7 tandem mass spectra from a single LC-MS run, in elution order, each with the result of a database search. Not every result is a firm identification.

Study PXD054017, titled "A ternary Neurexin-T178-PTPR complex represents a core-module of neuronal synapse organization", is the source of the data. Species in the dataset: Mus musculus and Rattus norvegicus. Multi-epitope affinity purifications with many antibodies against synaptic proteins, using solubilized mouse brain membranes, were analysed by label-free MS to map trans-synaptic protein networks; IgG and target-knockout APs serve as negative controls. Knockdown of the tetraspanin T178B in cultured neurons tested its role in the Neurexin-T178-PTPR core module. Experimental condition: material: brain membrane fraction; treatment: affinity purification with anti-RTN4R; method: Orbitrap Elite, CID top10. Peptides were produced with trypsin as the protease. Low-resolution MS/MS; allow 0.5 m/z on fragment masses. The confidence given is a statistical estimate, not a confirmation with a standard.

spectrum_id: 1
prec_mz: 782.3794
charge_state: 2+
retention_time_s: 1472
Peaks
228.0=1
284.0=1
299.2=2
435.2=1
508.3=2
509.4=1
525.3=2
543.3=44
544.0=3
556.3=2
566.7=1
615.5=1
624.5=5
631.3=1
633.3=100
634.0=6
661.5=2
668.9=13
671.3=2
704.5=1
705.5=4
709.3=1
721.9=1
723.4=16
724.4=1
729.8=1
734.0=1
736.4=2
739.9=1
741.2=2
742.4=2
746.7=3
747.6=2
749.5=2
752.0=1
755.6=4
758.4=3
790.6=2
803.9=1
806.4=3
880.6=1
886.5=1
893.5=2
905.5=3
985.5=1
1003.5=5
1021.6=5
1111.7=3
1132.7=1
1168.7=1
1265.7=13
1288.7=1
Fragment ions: 633.3 -> y12++; 543.3 -> y5; 1265.7 -> y12; 668.9 -> y13++; 1003.5 -> b10-H2O; 624.5 -> y12-H2O++; 1021.6 -> b10; 758.4 -> y7; 1111.7 -> y10; 806.4 -> b8; 299.2 -> b3; 525.3 -> y5-H2O; 671.3 -> y6; 893.5 -> b9
Call: (+27.99)-QAAPGPQQSQPPSSR
Reliability: fairly high, 85%
Other possibilities: another sequence or form (very low, 15%)

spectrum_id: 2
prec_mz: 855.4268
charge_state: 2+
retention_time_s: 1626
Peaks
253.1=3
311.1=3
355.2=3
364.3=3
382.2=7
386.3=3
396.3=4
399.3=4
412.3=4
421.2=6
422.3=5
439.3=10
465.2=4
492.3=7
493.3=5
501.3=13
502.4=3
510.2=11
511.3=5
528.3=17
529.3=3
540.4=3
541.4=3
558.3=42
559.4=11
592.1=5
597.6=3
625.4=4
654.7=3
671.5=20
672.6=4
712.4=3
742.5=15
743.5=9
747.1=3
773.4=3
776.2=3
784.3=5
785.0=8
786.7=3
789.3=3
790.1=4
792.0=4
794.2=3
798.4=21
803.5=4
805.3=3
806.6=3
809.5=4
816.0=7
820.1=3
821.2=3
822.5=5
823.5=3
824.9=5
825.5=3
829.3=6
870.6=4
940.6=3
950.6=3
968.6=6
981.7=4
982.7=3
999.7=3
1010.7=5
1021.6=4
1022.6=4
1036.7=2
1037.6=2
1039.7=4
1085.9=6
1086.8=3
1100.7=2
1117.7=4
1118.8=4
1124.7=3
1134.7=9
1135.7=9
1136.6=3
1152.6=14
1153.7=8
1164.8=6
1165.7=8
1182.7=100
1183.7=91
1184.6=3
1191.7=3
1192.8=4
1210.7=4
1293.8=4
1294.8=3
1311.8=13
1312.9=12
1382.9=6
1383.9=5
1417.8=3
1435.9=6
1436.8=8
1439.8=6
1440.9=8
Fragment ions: 1182.7 -> y11; 1183.7 -> y11 13C; 558.3 -> y5; 798.4 -> y15++; 671.5 -> y6; 528.3 -> b5; 742.5 -> y7; 1152.6 -> b11; 501.3 -> y4; 1311.8 -> y12; 1312.9 -> y12 13C; 510.2 -> b5-H2O; 559.4 -> y5 13C; 743.5 -> y7 13C; 1134.7 -> b11-H2O; 1153.7 -> b11 13C; 1165.7 -> y11-NH3; 382.2 -> b4-NH3; 1435.9 -> b14; 1439.8 -> y14; 968.6 -> b9; 822.5 -> b8-H2O; 1039.7 -> b10; 672.6 -> y6 13C; 625.4 -> b6; 1021.6 -> b10-H2O; 399.3 -> b4; 870.6 -> y8; 1417.8 -> b14-H2O; 541.4 -> y5-NH3; 529.3 -> b5 13C; 1124.7 -> a11; 253.1 -> b2-H2O; 940.6 -> a9; 386.3 -> y3-H2O; 712.4 -> b7; 540.4 -> y5-H2O; 1191.7 -> b12-H2O; 502.4 -> y4 13C
Call: NK(+27.99)GAEPSQQALGPEQK
Reliability: low, 55%
Other possibilities: (+27.99)-NKGAEPSQQALGPEQK (very low, 35%)

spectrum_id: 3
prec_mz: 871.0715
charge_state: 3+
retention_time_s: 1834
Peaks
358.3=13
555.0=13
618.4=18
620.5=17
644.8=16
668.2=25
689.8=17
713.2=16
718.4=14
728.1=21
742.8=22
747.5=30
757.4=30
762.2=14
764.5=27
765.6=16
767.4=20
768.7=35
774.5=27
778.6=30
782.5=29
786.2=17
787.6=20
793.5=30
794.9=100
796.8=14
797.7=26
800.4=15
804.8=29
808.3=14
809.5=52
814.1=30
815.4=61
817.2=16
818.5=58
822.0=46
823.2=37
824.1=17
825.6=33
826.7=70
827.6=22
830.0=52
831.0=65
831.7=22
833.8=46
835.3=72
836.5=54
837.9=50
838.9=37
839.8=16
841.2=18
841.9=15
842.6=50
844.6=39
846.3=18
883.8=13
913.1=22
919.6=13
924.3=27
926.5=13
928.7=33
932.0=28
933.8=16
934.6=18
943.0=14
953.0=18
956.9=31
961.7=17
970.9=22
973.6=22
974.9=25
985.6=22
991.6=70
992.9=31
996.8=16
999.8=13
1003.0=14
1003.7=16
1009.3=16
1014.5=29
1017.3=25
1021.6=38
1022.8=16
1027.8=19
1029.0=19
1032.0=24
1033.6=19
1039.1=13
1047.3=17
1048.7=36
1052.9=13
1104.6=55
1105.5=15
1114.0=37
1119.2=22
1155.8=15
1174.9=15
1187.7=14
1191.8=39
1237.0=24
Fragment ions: 794.9 -> y21+++; 991.6 -> y8; 1104.6 -> y9; 1191.8 -> y21++; 1114.0 -> y19++; 956.9 -> y17++; 747.5 -> y6; 913.1 -> y16++; 618.4 -> y5; 1187.7 -> y10-H2O
Call: NDGVK(+57.02)ESSESTNTTIEDEDTKVR
Reliability: very low, 15%
Other possibilities: NDGVKE(+57.02)SSESTNTTIEDEDTKVR (very low, 10%); another sequence or form (medium, 75%)

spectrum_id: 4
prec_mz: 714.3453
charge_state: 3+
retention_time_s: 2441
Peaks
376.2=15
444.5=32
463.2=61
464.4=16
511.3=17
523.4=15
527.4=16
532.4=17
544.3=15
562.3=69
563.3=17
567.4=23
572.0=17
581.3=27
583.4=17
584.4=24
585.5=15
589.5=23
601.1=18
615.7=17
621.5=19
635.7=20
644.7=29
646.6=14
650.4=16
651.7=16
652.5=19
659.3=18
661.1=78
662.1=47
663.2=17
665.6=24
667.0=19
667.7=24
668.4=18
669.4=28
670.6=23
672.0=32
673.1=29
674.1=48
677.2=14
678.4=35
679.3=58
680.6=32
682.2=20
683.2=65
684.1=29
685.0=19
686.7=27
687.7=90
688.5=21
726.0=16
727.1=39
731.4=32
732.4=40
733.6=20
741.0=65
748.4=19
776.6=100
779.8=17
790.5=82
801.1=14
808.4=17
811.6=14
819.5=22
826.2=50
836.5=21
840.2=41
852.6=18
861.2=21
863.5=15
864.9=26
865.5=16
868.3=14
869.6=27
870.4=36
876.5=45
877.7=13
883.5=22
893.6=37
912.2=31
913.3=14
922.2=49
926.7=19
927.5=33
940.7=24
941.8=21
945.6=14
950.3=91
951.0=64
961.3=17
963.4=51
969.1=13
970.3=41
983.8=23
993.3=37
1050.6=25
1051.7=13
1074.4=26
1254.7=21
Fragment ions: 950.3 -> y22++; 790.5 -> b18++; 562.3 -> y6; 741.0 -> b17++; 463.2 -> y5; 963.4 -> y11; 922.2 -> y21++; 876.5 -> y10; 840.2 -> b19++; 732.4 -> y8; 893.6 -> y20++; 870.4 -> b10-NH3; 731.4 -> b9; 444.5 -> b10++; 912.2 -> b21++; 864.9 -> y19++; 940.7 -> b22++; 819.5 -> y9; 883.5 -> b20++; 836.5 -> y18++; 563.3 -> y6 13C; 808.4 -> y17++; 464.4 -> y5 13C; 376.2 -> y4; 544.3 -> y6-H2O; 877.7 -> y10 13C
Call: (+27.99)-GRGGGGGGFRGFSSGSAVVSGGSR
Reliability: fairly high, 85%
Other possibilities: another sequence or form (very low, 15%)

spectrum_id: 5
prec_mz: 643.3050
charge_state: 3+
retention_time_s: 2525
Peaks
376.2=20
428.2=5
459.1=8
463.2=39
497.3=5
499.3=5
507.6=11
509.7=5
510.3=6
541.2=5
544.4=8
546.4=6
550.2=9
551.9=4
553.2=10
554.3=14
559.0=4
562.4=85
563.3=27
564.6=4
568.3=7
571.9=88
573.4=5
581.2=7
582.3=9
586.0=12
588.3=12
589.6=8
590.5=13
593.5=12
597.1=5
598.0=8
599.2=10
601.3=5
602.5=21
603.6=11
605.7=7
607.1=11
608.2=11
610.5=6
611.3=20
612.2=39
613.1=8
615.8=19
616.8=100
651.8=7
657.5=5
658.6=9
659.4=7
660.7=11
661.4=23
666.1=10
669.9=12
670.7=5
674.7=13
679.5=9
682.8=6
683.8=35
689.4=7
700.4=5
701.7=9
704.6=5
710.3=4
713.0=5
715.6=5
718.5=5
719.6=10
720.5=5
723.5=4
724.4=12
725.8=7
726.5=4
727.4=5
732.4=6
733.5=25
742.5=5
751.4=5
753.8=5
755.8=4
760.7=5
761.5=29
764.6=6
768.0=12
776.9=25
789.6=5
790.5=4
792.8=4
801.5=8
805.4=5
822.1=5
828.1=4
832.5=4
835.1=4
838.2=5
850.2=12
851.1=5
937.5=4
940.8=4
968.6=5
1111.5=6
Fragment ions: 562.4 -> y6; 463.2 -> y5; 683.8 -> b16++; 563.3 -> y6 13C; 733.5 -> b17++; 776.9 -> b18++; 661.4 -> y7; 376.2 -> y4; 674.7 -> b16-H2O++; 724.4 -> b17-H2O++; 768.0 -> b18-H2O++; 850.2 -> y18++ or b10; 732.4 -> y8; 541.2 -> b13++
Call: GGGGGGFRGFSSGS(+27.99)AVVSGGSR
Reliability: low, 45%
Other possibilities: GGGGGGFRGFSS(+27.99)GSAVVSGGSR (very low, 25%); GGGGGGFRGFS(+27.99)SGSAVVSGGSR (very low, 10%); (+27.99)-GGGGGGFRGFSSGSAVVSGGSR (very low, 10%); another sequence or form (very low, 10%)

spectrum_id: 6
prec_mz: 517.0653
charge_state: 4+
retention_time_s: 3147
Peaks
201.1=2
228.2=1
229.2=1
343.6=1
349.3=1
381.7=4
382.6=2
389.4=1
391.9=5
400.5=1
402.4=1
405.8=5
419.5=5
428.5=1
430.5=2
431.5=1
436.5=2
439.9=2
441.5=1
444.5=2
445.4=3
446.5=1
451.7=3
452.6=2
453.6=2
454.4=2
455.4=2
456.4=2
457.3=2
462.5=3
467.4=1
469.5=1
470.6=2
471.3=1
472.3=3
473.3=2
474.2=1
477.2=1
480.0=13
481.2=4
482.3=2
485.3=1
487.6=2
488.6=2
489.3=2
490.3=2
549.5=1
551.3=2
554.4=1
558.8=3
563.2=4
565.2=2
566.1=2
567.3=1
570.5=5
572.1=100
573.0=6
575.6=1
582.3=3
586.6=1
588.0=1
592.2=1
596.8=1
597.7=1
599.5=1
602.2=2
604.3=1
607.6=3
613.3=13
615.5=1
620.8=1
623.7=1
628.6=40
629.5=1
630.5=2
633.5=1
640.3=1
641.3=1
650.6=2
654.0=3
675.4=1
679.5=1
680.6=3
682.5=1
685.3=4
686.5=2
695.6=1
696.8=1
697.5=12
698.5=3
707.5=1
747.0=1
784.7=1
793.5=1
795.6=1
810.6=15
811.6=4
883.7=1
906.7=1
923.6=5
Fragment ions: 572.1 -> y11++; 628.6 -> y12++; 810.6 -> b7; 613.3 -> y17+++; 480.0 -> y9++; 697.5 -> b6; 405.8 -> b7++; 923.6 -> b8; 811.6 -> b7 13C; 685.3 -> y13++; 698.5 -> b6 13C; 462.5 -> b8++; 445.4 -> y5
Call: DLKPENLLLASK(+57.02)LKGAAVK
Reliability: medium, 70%
Other possibilities: another sequence or form (very low, 30%)

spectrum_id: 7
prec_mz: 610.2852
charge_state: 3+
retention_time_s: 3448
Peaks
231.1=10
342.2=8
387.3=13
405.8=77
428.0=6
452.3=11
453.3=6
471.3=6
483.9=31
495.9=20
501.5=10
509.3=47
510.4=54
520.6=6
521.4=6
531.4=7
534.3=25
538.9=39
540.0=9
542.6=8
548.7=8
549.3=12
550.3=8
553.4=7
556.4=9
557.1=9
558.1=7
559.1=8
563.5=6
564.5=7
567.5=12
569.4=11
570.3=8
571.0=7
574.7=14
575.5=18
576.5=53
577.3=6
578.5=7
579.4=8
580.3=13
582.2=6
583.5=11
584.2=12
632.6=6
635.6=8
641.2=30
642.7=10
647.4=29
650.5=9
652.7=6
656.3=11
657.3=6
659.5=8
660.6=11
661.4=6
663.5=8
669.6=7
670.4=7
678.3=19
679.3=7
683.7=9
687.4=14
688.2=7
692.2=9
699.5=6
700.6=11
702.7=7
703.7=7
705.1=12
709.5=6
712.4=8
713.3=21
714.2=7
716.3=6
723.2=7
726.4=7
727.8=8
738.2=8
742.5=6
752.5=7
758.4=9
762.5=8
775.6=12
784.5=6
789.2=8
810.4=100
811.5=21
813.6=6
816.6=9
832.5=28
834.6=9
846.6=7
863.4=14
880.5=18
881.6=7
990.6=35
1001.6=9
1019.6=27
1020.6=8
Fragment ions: 810.4 -> y8; 405.8 -> y8++; 510.4 -> b9++; 576.5 -> y11++; 509.3 -> y5; 483.9 -> y9++; 641.2 -> y12++; 1019.6 -> b9; 811.5 -> y8 13C; 713.3 -> y7; 678.3 -> b6; 863.4 -> b8; 705.1 -> y14++; 549.3 -> b5; 656.3 -> y6; 452.3 -> y4; 1020.6 -> b9 13C; 679.3 -> b6 13C; 714.2 -> y7 13C; 657.3 -> y6 13C
Call: FSWGAEGQK(+27.99)PGFGYGGR
Reliability: fairly high, 90%
Other possibilities: nothing close